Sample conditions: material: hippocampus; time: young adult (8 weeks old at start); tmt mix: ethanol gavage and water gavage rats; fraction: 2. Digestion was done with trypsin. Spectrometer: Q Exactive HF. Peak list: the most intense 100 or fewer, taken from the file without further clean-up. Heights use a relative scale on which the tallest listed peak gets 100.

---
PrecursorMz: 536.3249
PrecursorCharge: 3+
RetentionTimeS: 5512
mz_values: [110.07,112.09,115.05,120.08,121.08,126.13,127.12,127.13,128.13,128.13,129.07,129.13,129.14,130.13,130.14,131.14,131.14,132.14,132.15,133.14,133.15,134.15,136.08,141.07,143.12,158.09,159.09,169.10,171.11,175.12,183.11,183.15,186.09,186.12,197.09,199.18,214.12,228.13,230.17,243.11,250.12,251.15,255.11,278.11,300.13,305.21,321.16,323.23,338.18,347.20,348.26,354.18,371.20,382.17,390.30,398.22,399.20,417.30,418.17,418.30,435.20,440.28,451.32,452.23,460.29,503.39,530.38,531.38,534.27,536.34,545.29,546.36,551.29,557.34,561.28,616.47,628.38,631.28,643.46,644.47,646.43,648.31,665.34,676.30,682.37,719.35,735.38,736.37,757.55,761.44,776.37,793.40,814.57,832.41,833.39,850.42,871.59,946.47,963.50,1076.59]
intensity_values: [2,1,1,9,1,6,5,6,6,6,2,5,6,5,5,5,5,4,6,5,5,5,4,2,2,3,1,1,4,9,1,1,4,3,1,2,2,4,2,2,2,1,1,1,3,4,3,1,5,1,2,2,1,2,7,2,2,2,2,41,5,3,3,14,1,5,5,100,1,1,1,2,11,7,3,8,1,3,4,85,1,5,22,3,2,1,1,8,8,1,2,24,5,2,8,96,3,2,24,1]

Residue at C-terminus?
R, that is, arginine.

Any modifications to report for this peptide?
Yes, it bears a TMTpro tag on the N-terminus.

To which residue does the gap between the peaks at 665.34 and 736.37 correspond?
A residue mass of 71.04, that of alanine (A), matches the observed gap of 71.03.

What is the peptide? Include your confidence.
1. (+304.21)-LLILGGANVNYR	very strong, 99%

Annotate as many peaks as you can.
175.12 y1, 338.18 y2, 452.23 y3, 551.29 y4, 665.34 y5, 736.37 y6, 793.40 y7, 850.42 y8, 963.50 y9, 1076.59 y10, 418.30 b1, 531.38 b2, 644.47 b3, 757.55 b4, 814.57 b5, 871.59 b6, 158.09 y1-NH3, 321.16 y2-NH3, 435.20 y3-NH3, 534.27 y4-NH3, 648.31 y5-NH3, 719.35 y6-NH3, 776.37 y7-NH3, 833.39 y8-NH3, 946.47 y9-NH3, 390.30 a1, 503.39 a2, 616.47 a3, 115.05 internal-GG, 129.07 internal-GA, 143.12 internal-LG-CO, 171.11 internal-LG, 186.09 internal-AN, 186.12 internal-NV-CO, 214.12 internal-NV, 228.13 internal-LGG, 243.11 internal-GAN, 250.12 internal-NY-CO, 278.11 internal-NY, 300.13 internal-GGAN, 399.20 internal-ANVN, 112.09 immonium R-NH3, 136.08 immonium Y, 305.21 whole tag, 126.13 reporter ion, 127.12 reporter ion, 127.13 reporter ion, 128.13 reporter ion, 128.13 reporter ion, 129.13 reporter ion, 129.14 reporter ion, 130.13 reporter ion, 130.14 reporter ion, 131.14 reporter ion, 131.14 reporter ion, 132.14 reporter ion, 132.15 reporter ion, 133.14 reporter ion, 133.15 reporter ion, 134.15 reporter ion

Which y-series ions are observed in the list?
y1, y2, y3, y4, y5, y6, y7, y8, y9 and y10.